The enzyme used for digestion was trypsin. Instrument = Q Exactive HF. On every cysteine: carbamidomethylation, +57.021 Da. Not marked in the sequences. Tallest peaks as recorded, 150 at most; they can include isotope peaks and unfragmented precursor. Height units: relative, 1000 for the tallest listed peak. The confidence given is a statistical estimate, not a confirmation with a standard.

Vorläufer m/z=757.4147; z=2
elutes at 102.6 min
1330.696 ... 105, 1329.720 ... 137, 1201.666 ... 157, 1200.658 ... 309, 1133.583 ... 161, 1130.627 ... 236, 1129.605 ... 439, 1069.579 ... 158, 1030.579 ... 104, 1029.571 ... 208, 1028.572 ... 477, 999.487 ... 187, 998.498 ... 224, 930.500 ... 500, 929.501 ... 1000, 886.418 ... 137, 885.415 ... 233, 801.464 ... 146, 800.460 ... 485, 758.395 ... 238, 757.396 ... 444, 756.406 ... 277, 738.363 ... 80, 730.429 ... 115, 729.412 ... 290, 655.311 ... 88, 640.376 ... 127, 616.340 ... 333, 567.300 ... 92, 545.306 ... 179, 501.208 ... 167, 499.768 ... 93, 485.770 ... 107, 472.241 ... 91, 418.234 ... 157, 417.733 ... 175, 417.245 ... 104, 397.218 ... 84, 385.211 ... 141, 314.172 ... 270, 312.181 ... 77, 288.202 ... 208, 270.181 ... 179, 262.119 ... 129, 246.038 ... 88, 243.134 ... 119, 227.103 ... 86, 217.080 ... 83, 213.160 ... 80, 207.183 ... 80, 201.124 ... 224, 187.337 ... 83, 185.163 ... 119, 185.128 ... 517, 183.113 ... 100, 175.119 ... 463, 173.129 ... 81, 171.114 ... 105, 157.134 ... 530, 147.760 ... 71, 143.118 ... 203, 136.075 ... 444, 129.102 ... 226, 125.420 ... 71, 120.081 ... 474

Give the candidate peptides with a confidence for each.
ALEATVEAIAQEIR
Estimated probability: 99%
Runners-up: -

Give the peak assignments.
[(157.134, "a2"), (173.129, "internal TV-CO"), (175.119, "y1"), (183.113, "internal TV-H2O"), (185.128, "b2"), (201.124, "internal TV"), (243.134, "internal LE"), (288.202, "y2"), (314.172, "b3"), (385.211, "b4"), (417.245, "y3"), (545.306, "y4"), (616.340, "y5"), (800.460, "y7"), (801.464, "y7 iso1"), (929.501, "y8"), (930.500, "y8 iso1"), (1028.572, "y9"), (1029.571, "y9 iso1"), (1030.579, "y9 iso2"), (1129.605, "y10"), (1200.658, "y11"), (1201.666, "y11 iso1")]

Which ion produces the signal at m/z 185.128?
mz=185.128; ion=b2; description=the first 2 residues (AL), charge 1+

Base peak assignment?
The peak at m/z 929.501 belongs to y8, i.e. the last 8 residues (EAIAQEIR), charge 1+.

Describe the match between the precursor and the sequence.
Theory gives m/z 757.4147; the error is then 0.0 ppm.

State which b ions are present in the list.
b2, b3 and b4.